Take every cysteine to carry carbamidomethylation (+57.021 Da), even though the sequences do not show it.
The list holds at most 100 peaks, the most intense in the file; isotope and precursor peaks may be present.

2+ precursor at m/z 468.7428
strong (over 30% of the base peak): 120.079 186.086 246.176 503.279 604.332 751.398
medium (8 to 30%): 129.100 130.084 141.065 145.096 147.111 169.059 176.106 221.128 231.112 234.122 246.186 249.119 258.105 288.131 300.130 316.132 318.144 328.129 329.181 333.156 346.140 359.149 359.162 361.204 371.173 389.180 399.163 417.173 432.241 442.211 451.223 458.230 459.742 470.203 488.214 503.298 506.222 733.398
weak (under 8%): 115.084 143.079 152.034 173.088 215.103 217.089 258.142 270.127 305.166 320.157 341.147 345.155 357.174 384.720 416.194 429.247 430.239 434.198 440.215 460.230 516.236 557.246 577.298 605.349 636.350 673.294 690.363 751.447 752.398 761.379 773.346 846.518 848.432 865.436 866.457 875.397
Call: ANFTAADVK [secure]
Modified residues: none | Elemental formula: C41H65N11O14 | Matched intensity: 62% | Backbone bonds with an ion: 8 of 8 | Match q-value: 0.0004 | Observed mass: 935.471 Da | Order not fixed by the main ion series: none
Peak labels:
ion	m/z
F immonium	120.08
y1-H2O	129.10
y1-NH3	130.08
int AA	143.08
y1	147.11
b2-NH3	169.06
b2	186.09
int DV	215.10
int FT-CO	221.13
int FT-H2O	231.11
y2	246.18
int FT	249.12
int AAD	258.11
a3	305.17
b3-NH3	316.13
int FTA	320.16
b3	333.16
int AADV	357.17
y3	361.20
b4-H2O	416.19
b4-NH3	417.17
y4	432.24
b4	434.20
parent-H2O++	459.74
parent-NH3++	460.23
b5-NH3	488.21
y5	503.28
y6	604.33
b7-H2O	673.29
y7-H2O	733.40
y7	751.40
y7 isotope	752.40
b8-NH3	773.35
y8-NH3	848.43
y8	865.44

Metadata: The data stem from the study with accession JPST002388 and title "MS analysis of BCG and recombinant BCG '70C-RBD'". The sample: organism: Mycobacterium bovis BCG; medium: Sauton medium; extract: SDS-PAGE gel band, in-gel trypsin digest. Proteins were proteolysed with trypsin. MS/MS acquired on TripleTOF 5600.